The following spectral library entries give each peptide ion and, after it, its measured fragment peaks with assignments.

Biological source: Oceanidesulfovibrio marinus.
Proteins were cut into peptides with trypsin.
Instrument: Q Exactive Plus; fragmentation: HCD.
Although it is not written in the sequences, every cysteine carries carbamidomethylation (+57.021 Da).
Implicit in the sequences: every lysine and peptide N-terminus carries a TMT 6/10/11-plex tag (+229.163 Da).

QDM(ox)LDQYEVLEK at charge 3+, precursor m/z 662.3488
101.071 (10) [imm. Q] | 102.055 (12) [imm. E] | 110.071 (10) | 120.081 (26) | 136.075 (97) [imm. Y] | 150.058 (9) | 175.118 (10) | 185.165 (8) | 220.357 (9) | 229.118 (9) [int LD] |
230.170 (39) [cleaved tag] | 244.092 (15) [int DQ] | 248.180 (10) | 293.112 (23) [int YE] | 310.648 (11) | 376.275 (80) [y1] | 424.704 (24) | 473.255 (10) [b2] | 487.306 (10) [y2-18] | 488.733 (13) |
505.317 (100) [y2] | 570.264 (33) | 573.307 (9) | 594.343 (25) | 618.401 (79) [y3] | 620.290 (25) [b3] | 644.343 (8) | 672.425 (14) | 707.944 (15) | 717.469 (31) [y4] |
733.372 (21) [b4] | 784.401 (7) [b5-64] | 800.506 (13) | 846.513 (15) [y5] | 848.400 (25) [b5] | 912.461 (7) [b6-64] | 915.033 (19) | 917.034 (12) | 976.459 (50) [b6] | 1268.564 (13) [b8]
Posterior probability: 99%

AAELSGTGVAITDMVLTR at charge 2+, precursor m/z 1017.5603
113.059 (32) | 113.064 (20) | 113.115 (29) | 113.120 (17) | 120.081 (23) | 175.119 (41) [y1] | 230.170 (65) [cleaved tag] | 248.180 (19) | 273.212 (18) [a1] | 301.207 (50) [b1] |
372.245 (35) [b2] | 376.275 (62) | 392.144 (20) | 475.344 (21) | 501.286 (80) [b3] | 591.365 (27) | 600.345 (18) | 614.370 (49) [b4] | 619.360 (100) [y5] | 638.407 (18) |
701.403 (31) [b5] | 738.436 (16) | 753.434 (19) | 758.424 (16) [b6] | 835.435 (18) [y7] | 852.506 (22) | 859.473 (18) [b7] | 886.527 (20) | 996.045 (18) | 1008.556 (36) [p-18(2+)] |
1015.563 (23) [b9] | 1019.554 (17) [y9] | 1175.646 (17) [y11] | 1333.716 (25) [y13] | 1415.754 (29) [b13] | 1420.748 (30) [y14] | 1533.829 (25) [y15] | 1733.913 (17) [y17] | 1875.984 (24) | 1876.987 (31)
Posterior probability: 99%

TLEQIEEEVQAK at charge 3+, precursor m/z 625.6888
101.071 (15) [imm. Q] | 102.055 (29) [imm. E] | 120.081 (43) | 136.076 (24) | 207.124 (19) | 230.170 (31) [cleaved tag] | 235.119 (30) | 241.082 (33) | 251.152 (30) | 259.092 (40) |
279.184 (18) | 364.200 (32) | 376.275 (100) [y1] | 407.747 (19) | 447.312 (83) [y2] | 488.277 (17) | 499.344 (76) | 502.274 (21) | 505.318 (36) | 510.266 (18) |
537.792 (34) | 558.344 (25) [y3-17] | 573.346 (22) [b3] | 575.371 (73) [y3] | 584.432 (18) | 611.829 (22) | 612.428 (55) | 652.388 (38) | 674.440 (21) [y4] | 701.403 (74) [b4] |
763.411 (27) | 799.453 (23) | 814.486 (37) [b5] | 858.454 (15) | 870.496 (14) | 910.478 (17) | 943.531 (27) [b6] | 1072.569 (15) [b7] | 1122.559 (38) | 1201.613 (21) [b8]
Posterior probability: 99%

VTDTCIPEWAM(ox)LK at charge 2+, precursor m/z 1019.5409
159.092 (19) [imm. W] | 213.087 (4) | 230.170 (19) [cleaved tag] | 283.140 (3) | 288.203 (4) | 301.243 (7) [a1] | 329.238 (13) [b1] | 376.275 (16) [y1] | 430.286 (4) [b2] | 457.156 (4) |
489.359 (5) [y2] | 508.215 (5) | 514.177 (3) | 545.313 (21) [b3] | 572.396 (5) [y3-64] | 601.211 (4) | 643.434 (3) [y4-64] | 646.361 (4) [b4] | 806.391 (12) [b5] | 864.387 (4) |
865.393 (6) | 866.380 (3) | 866.448 (5) | 891.479 (6) [a6] | 919.476 (20) [b6] | 937.506 (4) | 978.538 (4) | 987.042 (8) | 987.542 (100) [p-64(2+)] | 1010.540 (3) [p-18(2+)] |
1050.469 (3) | 1051.473 (5) | 1052.474 (6) | 1055.609 (15) [y7-64] | 1119.609 (12) [y7] | 1145.571 (4) [b8] | 1150.543 (5) | 1151.540 (6) | 1429.773 (4) [y10-64] | 1493.769 (3) [y10]
Posterior probability: 99%

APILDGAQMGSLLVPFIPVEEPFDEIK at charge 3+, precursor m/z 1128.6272
104.053 (14) [imm. M] | 197.128 (12) [int VP] | 217.133 (31) [int PF-28] | 245.128 (97) [int PF] | 258.090 (28) | 301.206 (12) [b1] | 326.170 (10) [int PVE] | 358.211 (30) [y4-18(2+)] | 376.275 (28) [y1] | 386.148 (12) |
398.741 (38) | 434.260 (100) | 455.213 (19) [int PVEE] | 489.358 (12) [y2] | 498.289 (67) | 511.343 (24) [b3] | 563.809 (95) | 592.320 (75) | 618.401 (26) [y3] | 621.839 (12) |
624.427 (22) [b4] | 626.830 (71) | 635.836 (40) | 683.373 (52) [int PFIPVE] | 716.381 (31) [y10(2+)] | 739.454 (27) [b5] | 796.474 (12) [b6] | 867.512 (34) [b7] | 977.550 (55) [y6] | 995.571 (53) [b8] |
1106.592 (13) [y7] | 1126.610 (13) [b9] | 1235.633 (11) [y8] | 1252.654 (28) [b11-18] | 1270.664 (11) [b11] | 1383.749 (10) [b12] | 1431.754 (94) [y10] | 1496.832 (18) [b13] | 1595.900 (27) [b14] | 1788.961 (48) [y13]
Posterior probability: 99%